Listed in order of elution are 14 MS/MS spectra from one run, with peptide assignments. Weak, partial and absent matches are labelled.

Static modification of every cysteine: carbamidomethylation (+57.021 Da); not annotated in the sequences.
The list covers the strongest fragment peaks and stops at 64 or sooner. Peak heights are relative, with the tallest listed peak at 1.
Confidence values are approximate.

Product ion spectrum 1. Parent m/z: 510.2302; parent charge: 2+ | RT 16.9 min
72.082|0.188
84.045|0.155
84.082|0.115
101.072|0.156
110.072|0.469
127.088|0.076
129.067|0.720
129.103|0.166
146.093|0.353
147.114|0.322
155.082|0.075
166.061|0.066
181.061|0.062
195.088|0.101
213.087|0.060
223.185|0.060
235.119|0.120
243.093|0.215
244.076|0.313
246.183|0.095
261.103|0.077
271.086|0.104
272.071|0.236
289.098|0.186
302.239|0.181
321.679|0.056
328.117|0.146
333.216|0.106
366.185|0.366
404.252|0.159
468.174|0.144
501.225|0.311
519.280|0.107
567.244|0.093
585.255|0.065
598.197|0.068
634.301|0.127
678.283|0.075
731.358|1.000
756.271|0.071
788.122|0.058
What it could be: {"QCPDDASVK": 0.99}
Fragment matches: 731.358 [y7], 366.185 [y7^2+], 147.114 [y1], 501.225 [parent-H2O^2+], 272.071 [b2-NH3], 72.082 [imm V], 289.098 [b2], 129.103 [y1-H2O], 404.252 [y4], 101.072 [a1], 84.045 [imm Q-NH3], 328.117 [internal-PDD], 84.082 [imm K-NH3], 519.280 [y5], 333.216 [y3], 271.086 [b2-H2O], 246.183 [y2], 261.103 [a2], 756.271 [b7-H2O], 598.197 [b5-H2O], 585.255 [internal-PDDASV], 213.087 [internal-PD]

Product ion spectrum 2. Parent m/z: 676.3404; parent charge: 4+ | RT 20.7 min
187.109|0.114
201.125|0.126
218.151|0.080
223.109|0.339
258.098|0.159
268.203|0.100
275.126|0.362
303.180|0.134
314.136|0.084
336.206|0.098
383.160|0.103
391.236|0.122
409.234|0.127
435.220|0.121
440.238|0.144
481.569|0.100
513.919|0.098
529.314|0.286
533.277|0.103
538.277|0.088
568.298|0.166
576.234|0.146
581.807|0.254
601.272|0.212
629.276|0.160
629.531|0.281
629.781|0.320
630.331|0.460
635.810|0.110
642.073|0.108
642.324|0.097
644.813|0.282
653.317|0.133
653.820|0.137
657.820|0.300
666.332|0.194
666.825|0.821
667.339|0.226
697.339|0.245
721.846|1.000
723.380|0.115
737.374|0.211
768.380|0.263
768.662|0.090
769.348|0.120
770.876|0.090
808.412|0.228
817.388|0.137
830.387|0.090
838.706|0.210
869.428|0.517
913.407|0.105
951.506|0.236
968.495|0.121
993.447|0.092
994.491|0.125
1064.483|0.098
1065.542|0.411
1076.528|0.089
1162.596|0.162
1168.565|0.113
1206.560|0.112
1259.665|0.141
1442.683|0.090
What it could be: {"HHSDGSVSLSGHLQPPPVTAEQHGAR selected as M+1": 0.99}
Fragment matches: 721.846 [b14^2+], 869.428 [y8], 630.331 [y12^2+], 1065.542 [y10], 275.126 [b2], 657.820 [b13^2+], 768.380 [y7], 581.807 [y11^2+], 697.339 [y6], 601.272 [b12^2+], 568.298 [y5], 1162.596 [y11], 440.238 [y4], 1259.665 [y12], 303.180 [y3], 201.125 [internal-SL], 994.491 [b20-NH3^2+], 391.236 [internal-PPPV], 435.220 [y8^2+], 968.495 [y9], 723.380 [y21^3+], 187.109 [internal-SV], 533.277 [y10^2+], 481.569 [b14^3+], 1064.483 [b11], 513.919 [b15^3+], 1442.683 [b14]

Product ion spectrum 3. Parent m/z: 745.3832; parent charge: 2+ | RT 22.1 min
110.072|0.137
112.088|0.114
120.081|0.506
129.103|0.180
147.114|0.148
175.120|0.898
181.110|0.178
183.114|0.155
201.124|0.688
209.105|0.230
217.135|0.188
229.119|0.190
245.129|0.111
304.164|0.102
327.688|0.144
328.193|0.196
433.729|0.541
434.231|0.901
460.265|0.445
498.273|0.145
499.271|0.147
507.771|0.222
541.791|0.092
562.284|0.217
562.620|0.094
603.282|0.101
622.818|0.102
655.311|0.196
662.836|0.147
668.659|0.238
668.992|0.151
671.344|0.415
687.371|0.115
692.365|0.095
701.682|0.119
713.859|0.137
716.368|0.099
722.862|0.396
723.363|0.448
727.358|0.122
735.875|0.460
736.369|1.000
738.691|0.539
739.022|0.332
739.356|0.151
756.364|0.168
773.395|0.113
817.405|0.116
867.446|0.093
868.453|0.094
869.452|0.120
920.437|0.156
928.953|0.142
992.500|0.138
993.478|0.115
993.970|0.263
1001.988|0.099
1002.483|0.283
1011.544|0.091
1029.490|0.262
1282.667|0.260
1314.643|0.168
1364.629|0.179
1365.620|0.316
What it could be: {"FPTEQLTPDRER selected as M+1": 0.99}
Fragment matches: 736.369 [parent-NH3^2+], 175.120 [y1], 120.081 [imm F], 735.875 [parent-H2O^2+], 460.265 [y3], 671.344 [y11^2+], 1029.490 [b9], 507.771 [y8^2+], 655.311 [y5-NH3], 217.135 [a2], 756.364 [y6-NH3], 1314.643 [b11], 662.836 [y11-NH3^2+], 869.452 [y7-NH3], 817.405 [b7], 112.088 [imm R-NH3], 773.395 [y6], 245.129 [b2], 622.818 [y10^2+], 304.164 [y2], 603.282 [b5], 716.368 [b6]

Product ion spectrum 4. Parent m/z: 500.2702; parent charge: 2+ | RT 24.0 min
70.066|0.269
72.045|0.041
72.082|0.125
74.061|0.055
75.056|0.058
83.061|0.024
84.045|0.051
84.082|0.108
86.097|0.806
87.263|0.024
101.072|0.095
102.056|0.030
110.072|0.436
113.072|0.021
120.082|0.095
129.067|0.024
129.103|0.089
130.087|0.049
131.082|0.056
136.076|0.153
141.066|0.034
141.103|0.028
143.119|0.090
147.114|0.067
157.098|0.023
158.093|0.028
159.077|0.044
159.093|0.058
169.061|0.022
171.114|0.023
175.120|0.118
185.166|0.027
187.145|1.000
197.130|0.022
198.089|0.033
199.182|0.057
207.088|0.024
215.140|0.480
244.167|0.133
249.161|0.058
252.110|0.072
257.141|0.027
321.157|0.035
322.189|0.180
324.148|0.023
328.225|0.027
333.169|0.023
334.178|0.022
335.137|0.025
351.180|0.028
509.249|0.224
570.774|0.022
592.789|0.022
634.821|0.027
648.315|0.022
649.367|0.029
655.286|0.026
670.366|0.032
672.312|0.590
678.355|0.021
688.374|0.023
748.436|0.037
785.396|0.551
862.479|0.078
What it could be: {"HNVVLDFR": 0.45, "anything else": 0.55}
Fragment matches: 86.097 [imm L/I], 110.072 [imm H], 322.189 [y2], 72.082 [imm V], 175.120 [y1], 120.082 [imm F], 862.479 [y7], 252.110 [b2], 748.436 [y6], 649.367 [y5], 351.180 [b3], 158.093 [y1-NH3], 333.169 [b3-H2O], 678.355 [b6]

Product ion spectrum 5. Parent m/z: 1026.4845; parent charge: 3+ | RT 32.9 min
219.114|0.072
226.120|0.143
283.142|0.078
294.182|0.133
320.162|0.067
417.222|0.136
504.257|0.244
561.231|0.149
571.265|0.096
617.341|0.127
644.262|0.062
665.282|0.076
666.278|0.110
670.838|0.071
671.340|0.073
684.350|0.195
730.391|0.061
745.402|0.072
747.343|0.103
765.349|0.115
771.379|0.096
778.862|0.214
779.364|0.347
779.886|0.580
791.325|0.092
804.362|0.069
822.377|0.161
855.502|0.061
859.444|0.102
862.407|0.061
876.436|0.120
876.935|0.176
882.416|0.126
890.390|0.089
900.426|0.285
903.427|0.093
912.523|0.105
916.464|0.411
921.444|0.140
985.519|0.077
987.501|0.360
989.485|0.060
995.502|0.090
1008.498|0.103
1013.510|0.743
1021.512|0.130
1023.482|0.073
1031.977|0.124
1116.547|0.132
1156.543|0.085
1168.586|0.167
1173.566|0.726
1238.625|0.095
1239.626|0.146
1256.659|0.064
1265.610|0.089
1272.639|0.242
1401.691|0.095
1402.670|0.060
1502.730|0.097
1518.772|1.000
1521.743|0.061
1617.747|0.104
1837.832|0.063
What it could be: {"AGAHSFISELPQGYDTEVGEAGNQLSGGQR selected as M+2": 0.85, "anything else": 0.15}
Fragment matches: 1013.510 [b10], 1173.566 [y12], 916.464 [y9], 987.501 [y10], 779.364 [b15-NH3^2+ iso1], 900.426 [b9], 504.257 [y5], 1272.639 [y13], 778.862 [b15-NH3^2+], 684.350 [b7], 561.231 [internal-PQGYD], 1239.626 [b12 iso1], 226.120 [internal-PQ], 417.222 [y4], 1116.547 [y11], 617.341 [y6], 882.416 [b9-H2O], 1031.977 [y20^2+], 1617.747 [y16], 859.444 [y8], 1502.730 [y15], 571.265 [b6], 771.379 [b8], 1401.691 [y14], 1238.625 [b12], 995.502 [b10-H2O], 1156.543 [y12-NH3], 283.142 [internal-PQG], 985.519 [a10], 745.402 [y7], 1837.832 [y18]

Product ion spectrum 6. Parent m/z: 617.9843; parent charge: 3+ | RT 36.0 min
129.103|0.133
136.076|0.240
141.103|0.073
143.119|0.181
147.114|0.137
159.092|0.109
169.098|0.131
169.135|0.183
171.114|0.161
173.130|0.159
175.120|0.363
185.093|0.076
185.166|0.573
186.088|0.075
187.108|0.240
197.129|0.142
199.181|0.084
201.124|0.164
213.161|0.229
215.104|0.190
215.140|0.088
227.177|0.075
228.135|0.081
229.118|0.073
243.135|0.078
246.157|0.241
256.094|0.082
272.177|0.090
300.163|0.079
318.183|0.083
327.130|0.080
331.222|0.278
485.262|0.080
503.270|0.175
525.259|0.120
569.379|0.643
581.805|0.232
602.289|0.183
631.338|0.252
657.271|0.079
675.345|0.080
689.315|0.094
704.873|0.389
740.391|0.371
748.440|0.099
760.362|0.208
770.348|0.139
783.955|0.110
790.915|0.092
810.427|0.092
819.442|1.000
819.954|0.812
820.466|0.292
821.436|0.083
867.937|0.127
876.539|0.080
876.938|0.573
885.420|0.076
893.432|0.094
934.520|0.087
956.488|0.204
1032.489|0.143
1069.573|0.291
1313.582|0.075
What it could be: {"VDGTAFVIFGVQDGDRR": 0.99}
Fragment matches: 876.938 [y16^2+], 704.873 [y12^2+], 740.391 [y13^2+], 175.120 [y1], 331.222 [y2], 631.338 [y11^2+], 187.108 [a2], 581.805 [y10^2+], 215.104 [b2], 503.270 [y4], 1032.489 [y9-NH3], 867.937 [y16-H2O^2+], 525.259 [y9^2+], 790.915 [y14^2+], 810.427 [y15-H2O^2+], 318.183 [internal-AFV], 485.262 [y4-H2O], 243.135 [y4-H2O^2+], 885.420 [y8-NH3]

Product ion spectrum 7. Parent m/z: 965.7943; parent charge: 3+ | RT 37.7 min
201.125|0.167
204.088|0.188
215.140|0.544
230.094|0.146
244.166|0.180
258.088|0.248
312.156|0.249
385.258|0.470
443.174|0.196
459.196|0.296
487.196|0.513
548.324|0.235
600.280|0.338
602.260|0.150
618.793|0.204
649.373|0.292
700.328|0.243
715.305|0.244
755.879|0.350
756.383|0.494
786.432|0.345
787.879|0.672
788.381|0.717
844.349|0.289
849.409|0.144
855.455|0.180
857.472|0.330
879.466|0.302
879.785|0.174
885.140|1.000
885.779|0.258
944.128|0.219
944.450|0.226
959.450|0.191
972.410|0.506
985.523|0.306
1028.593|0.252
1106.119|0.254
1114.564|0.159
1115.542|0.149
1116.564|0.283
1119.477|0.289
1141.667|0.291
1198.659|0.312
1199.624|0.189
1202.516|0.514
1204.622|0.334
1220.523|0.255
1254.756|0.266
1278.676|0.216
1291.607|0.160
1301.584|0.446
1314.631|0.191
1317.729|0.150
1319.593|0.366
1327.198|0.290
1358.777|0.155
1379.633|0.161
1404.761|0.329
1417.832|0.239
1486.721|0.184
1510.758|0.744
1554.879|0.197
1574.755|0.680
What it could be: {"DSFHLDEQFTVPVDM[Oxidation]MQAHTYPLR selected as M+2": 0.90, "DSFHLDEQFTVPVDMM[Oxidation]QAHTYPLR selected as M+2": 0.05}
Too few site-determining ions to place the modification firmly.
Fragment matches (first sequence): 1510.758 [y13-CH4SO], 788.381 [y13^2+ iso1], 1574.755 [y13], 787.879 [y13^2+], 1202.516 [b10-H2O], 487.196 [b4], 972.410 [b8], 756.383 [y13-CH4SO^2+ iso1], 385.258 [y3], 1301.584 [b11-H2O], 1319.593 [b11], 755.879 [y13-CH4SO^2+], 786.432 [y6], 600.280 [b5], 857.472 [y7], 985.523 [y8], 459.196 [internal-PVDM[Oxidation]], 649.373 [y5], 1119.477 [b9], 844.349 [b7], 1116.564 [y9], 1220.523 [b10], 312.156 [internal-PVD], 715.305 [b6], 548.324 [y4], 959.450 [parent-NH3^3+], 1314.631 [y11-CH4SO], 1291.607 [a11], 602.260 [b10-NH3^2+]

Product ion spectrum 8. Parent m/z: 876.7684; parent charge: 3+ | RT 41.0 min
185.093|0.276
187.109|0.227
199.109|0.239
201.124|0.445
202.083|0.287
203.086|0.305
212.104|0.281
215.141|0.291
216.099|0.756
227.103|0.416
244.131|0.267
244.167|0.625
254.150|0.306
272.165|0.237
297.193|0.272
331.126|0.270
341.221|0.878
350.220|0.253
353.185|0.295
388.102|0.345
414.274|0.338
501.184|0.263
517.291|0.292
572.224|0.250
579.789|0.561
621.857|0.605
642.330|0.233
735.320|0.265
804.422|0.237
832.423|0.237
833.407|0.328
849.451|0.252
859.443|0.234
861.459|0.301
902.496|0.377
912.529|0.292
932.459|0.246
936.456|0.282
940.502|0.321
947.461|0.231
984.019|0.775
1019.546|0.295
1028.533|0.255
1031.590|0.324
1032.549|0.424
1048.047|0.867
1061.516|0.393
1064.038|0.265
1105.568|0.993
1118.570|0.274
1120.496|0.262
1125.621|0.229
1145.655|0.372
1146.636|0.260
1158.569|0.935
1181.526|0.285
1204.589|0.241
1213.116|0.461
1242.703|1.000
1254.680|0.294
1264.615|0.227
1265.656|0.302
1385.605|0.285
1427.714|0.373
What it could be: {"AMSQDGASQFQEVIRQELEFSVK selected as M+1": 0.90}
Fragment matches: 1105.568 [y19^2+], 1048.047 [y18^2+], 984.019 [y16^2+], 216.099 [internal-GAS], 1213.116 [y21^2+], 940.502 [y15^2+], 203.086 [b2], 1019.546 [y17^2+], 1118.570 [y9-NH3], 331.126 [internal-SQD], 572.224 [b6-H2O], 1204.589 [y21-NH3^2+]

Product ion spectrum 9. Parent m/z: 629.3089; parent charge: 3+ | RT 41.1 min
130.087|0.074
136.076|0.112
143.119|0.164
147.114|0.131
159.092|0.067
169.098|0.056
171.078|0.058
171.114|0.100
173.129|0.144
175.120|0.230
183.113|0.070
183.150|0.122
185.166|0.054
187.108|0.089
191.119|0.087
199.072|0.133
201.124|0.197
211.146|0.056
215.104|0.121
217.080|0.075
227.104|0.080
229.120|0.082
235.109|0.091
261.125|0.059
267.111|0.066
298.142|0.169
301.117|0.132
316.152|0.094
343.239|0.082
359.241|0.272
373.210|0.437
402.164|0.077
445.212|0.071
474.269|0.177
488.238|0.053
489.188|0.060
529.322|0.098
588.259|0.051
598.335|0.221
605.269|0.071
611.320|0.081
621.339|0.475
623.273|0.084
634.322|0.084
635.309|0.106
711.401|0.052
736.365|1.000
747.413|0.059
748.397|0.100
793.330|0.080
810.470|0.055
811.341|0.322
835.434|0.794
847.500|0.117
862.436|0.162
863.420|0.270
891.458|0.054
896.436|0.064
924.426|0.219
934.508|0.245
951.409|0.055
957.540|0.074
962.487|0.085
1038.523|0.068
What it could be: {"EHLQDMGLVDLFN[Deamidated]PEK": 0.99}
Fragment matches: 373.210 [y3], 811.341 [b7], 863.420 [y7], 924.426 [b8], 147.114 [y1], 635.309 [y5], 748.397 [y6], 187.108 [y3^2+], 962.487 [y8], 623.273 [b5], 793.330 [b7-H2O], 130.087 [y1-NH3], 605.269 [b5-H2O], 267.111 [b2], 896.436 [a8], 488.238 [y4]

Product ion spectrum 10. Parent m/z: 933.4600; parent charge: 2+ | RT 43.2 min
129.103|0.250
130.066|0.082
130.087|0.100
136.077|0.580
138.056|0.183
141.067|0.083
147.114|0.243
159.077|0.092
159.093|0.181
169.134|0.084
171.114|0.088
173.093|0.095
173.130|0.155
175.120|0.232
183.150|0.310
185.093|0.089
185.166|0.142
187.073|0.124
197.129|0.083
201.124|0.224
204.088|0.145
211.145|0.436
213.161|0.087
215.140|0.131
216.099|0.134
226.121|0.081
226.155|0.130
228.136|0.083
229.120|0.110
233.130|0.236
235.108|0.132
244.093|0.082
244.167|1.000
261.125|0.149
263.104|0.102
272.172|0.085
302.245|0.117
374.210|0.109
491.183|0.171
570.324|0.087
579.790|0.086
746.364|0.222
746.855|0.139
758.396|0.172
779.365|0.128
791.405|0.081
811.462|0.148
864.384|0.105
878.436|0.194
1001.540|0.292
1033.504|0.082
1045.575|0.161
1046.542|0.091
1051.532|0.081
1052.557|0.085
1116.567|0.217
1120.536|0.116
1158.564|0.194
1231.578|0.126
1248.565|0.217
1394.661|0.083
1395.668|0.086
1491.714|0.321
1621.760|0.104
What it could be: {"LPYPYDDPLSLMTDPK selected as M+1": 0.99}
Fragment matches: 244.167 [y2], 136.077 [imm Y], 211.145 [b2], 1491.714 [y13], 183.150 [a2], 1001.540 [y9], 129.103 [y1-H2O], 147.114 [y1], 233.130 [internal-PY-CO], 201.124 [internal-LS], 746.364 [y13^2+], 1116.567 [y10], 491.183 [internal-PYDD], 173.130 [internal-LS-CO], 261.125 [internal-PY], 226.155 [y2-H2O], 374.210 [b3], 864.384 [b7], 1621.760 [b14], 130.087 [y1-NH3], 1395.668 [y12 iso1], 1394.661 [y12], 791.405 [y7]

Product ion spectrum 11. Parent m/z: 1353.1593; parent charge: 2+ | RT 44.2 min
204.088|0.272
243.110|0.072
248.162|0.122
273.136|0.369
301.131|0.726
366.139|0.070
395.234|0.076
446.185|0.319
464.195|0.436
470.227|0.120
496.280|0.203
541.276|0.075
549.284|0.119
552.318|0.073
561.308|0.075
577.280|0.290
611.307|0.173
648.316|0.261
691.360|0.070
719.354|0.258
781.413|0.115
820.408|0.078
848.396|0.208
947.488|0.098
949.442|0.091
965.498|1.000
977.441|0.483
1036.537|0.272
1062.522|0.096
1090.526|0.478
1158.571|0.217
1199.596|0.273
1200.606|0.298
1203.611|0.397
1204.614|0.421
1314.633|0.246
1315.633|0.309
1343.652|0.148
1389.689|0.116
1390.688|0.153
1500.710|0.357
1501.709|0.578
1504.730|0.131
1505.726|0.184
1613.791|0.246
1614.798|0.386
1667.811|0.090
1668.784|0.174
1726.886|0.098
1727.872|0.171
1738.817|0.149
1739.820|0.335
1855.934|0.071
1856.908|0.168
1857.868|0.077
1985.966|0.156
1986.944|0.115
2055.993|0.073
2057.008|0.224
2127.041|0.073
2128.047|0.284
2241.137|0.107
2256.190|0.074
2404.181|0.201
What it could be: {"HYYIAAEEIIWDYAPSGIDTFTK selected as M+2": 0.99}
Fragment matches: 965.498 [y9], 301.131 [b2], 1501.709 [y13 iso1], 977.441 [b8], 1090.526 [b9], 464.195 [b3], 1204.614 [b10 iso1], 1203.611 [b10], 1614.798 [y14 iso1], 273.136 [a2], 1500.710 [y13], 1739.820 [b14 iso1], 446.185 [b3-H2O], 1315.633 [y12 iso1], 1200.606 [y11 iso1], 577.280 [b4], 2128.047 [y19 iso1], 1199.596 [y11], 1036.537 [y10], 648.316 [b5], 719.354 [b6], 1613.791 [y14], 1314.633 [y12], 2057.008 [y18 iso1], 848.396 [b7], 496.280 [y4], 1505.726 [b12 iso1], 611.307 [y5], 1390.688 [b11 iso1], 1738.817 [b14], 1343.652 [parent-NH3^2+], 1504.730 [b12], 248.162 [y2], 470.227 [internal-PSGID], 549.284 [a4], 1389.689 [b11], 781.413 [y7], 947.488 [y9-H2O], 1726.886 [y15], 949.442 [a8], 820.408 [a7], 395.234 [y3], 2055.993 [y18], 2127.041 [y19], 1855.934 [y16], 691.360 [a6]

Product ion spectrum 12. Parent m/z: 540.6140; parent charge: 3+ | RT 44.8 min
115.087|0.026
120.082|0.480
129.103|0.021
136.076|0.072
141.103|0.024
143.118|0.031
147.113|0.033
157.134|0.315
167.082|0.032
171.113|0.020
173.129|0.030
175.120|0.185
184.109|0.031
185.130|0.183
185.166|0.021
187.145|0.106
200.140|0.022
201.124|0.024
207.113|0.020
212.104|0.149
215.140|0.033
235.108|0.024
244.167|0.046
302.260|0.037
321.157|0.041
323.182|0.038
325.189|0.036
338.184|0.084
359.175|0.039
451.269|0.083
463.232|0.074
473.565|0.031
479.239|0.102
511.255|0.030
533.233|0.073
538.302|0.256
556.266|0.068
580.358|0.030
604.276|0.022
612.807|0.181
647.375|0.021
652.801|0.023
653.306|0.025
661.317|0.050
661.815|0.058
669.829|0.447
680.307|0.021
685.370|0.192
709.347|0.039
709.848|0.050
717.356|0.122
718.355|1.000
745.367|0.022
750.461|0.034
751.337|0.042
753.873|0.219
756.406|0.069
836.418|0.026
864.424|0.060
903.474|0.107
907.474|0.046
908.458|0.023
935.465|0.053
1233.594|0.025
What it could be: {"IAPNLADFAFSLYR, carrying a sodium ion in place of a proton (+21.982 Da) at an undetermined site": 0.90}
Fragment matches: 718.355 [y12^2+], 120.082 [imm F], 669.829 [y11^2+], 157.134 [a2], 538.302 [y4], 753.873 [y13^2+], 685.370 [y5], 175.120 [y1], 185.130 [b2], 612.807 [y10^2+], 212.104 [internal-PN], 717.356 [b7], 903.474 [y7], 479.239 [y12^3+], 338.184 [y2], 451.269 [y3], 533.233 [internal-PNLAD[Cation:Na]], 136.076 [imm Y], 756.406 [y6], 556.266 [y9^2+], 864.424 [b8], 661.815 [y11-NH3^2+ iso1], 935.465 [b9], 661.317 [y11-NH3^2+], 709.848 [y12-NH3^2+], 907.474 [a9], 321.157 [y2-NH3], 709.347 [y12-H2O^2+], 325.189 [internal-PNL], 184.109 [internal-PN-CO], 511.255 [internal-FSLY], 173.129 [internal-SL-CO], 201.124 [internal-SL], 235.108 [internal-FS], 745.367 [y13-NH3^2+], 680.307 [internal-PNLAD[Cation:Na]F], 207.113 [internal-FS-CO]

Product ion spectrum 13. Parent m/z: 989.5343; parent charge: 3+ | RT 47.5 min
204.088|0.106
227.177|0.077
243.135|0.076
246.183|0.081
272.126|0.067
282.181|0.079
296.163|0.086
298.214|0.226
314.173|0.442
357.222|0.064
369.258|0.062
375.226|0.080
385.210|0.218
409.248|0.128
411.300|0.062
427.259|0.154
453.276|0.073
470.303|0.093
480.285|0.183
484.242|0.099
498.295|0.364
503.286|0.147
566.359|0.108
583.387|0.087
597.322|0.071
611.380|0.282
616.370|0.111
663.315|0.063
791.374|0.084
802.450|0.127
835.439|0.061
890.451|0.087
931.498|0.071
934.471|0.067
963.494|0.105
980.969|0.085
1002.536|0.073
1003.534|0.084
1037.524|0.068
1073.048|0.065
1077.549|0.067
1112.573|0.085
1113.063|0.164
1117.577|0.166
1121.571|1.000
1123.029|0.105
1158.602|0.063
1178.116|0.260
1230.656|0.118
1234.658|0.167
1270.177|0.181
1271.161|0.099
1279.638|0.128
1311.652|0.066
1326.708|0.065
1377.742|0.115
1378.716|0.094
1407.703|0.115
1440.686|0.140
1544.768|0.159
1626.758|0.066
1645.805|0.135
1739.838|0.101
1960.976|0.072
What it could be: {"EALLALLPALSDLTHQNYAEWLQEVK selected as M+1": 0.99}
Fragment matches: 1121.571 [y19^2+], 314.173 [b3], 498.295 [b5], 611.380 [b6], 1178.116 [y20^2+], 298.214 [internal-ALL], 480.285 [b5-H2O], 1270.177 [y22^2+], 1234.658 [y21^2+], 1113.063 [y19-NH3^2+], 1544.768 [y12], 427.259 [b4], 503.286 [y4], 1645.805 [y13], 1279.638 [y10], 409.248 [b4-H2O], 802.450 [y6], 1407.703 [y11], 616.370 [y5], 484.242 [internal-PALSD], 470.303 [a5], 583.387 [a6], 296.163 [b3-H2O], 1112.573 [y19-H2O^2+], 980.969 [y16^2+], 1003.534 [y8 iso1], 246.183 [y2], 375.226 [y3], 282.181 [internal-LPA], 227.177 [internal-LL], 1002.536 [y8], 1960.976 [y16], 931.498 [y7], 1037.524 [y17^2+], 1073.048 [y18^2+], 1326.708 [y23^2+], 357.222 [y3-H2O], 411.300 [internal-LLAL]

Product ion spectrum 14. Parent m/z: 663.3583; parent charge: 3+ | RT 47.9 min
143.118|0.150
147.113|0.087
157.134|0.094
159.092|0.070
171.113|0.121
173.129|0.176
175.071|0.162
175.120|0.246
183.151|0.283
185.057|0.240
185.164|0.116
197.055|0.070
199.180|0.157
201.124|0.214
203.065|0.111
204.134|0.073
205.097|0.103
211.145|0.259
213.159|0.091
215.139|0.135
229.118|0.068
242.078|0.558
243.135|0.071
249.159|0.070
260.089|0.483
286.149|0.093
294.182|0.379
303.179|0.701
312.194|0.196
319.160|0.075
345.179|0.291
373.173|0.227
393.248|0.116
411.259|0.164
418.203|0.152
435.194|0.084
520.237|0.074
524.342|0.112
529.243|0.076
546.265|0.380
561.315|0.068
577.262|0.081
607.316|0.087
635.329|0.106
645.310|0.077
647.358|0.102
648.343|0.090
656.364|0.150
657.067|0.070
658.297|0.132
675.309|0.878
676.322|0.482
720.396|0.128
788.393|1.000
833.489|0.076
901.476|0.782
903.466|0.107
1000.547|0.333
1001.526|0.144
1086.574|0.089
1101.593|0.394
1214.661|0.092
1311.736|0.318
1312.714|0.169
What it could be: {"DSGLFGVPLTVLLEQDQR selected as M+1": 0.99}
Fragment matches: 788.393 [y6], 675.309 [y5], 901.476 [y7], 303.179 [y2], 242.078 [b3-H2O], 260.089 [b3], 676.322 [b7], 1101.593 [y9], 546.265 [y4], 294.182 [internal-PLT-H2O], 1000.547 [y8], 1311.736 [y11], 345.179 [a4], 183.151 [internal-PL-CO], 211.145 [internal-PL], 175.120 [y1], 185.057 [b2-H2O], 373.173 [b4], 201.124 [internal-TV], 312.194 [internal-PLT], 173.129 [internal-TV-CO], 411.259 [internal-VPLT], 175.071 [a2], 418.203 [y3], 143.118 [internal-GL-CO], 656.364 [y11^2+], 215.139 [internal-LT], 171.113 [internal-GL], 185.164 [internal-VL-CO], 524.342 [internal-PLTVL], 203.065 [b2], 205.097 [internal-FG], 647.358 [y11-H2O^2+], 286.149 [y2-NH3], 1214.661 [y10], 213.159 [internal-VL], 1086.574 [b11], 577.262 [b6], 529.243 [y4-NH3], 520.237 [b5], 243.135 [internal-LE]

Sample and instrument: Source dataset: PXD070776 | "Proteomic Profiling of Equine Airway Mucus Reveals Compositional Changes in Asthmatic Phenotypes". The biological material was derived from Equus caballus. The study asks how the protein composition of airway mucus changes in equine asthma. Mucus was isolated from bronchoalveolar lavage fluid of healthy horses and of horses with mild to moderate or severe asthma, mostly in technical triplicate, and quantified by label-free proteomics. Proteins were subjected to digestion with trypsin. Acquired on Q Exactive HF with HCD.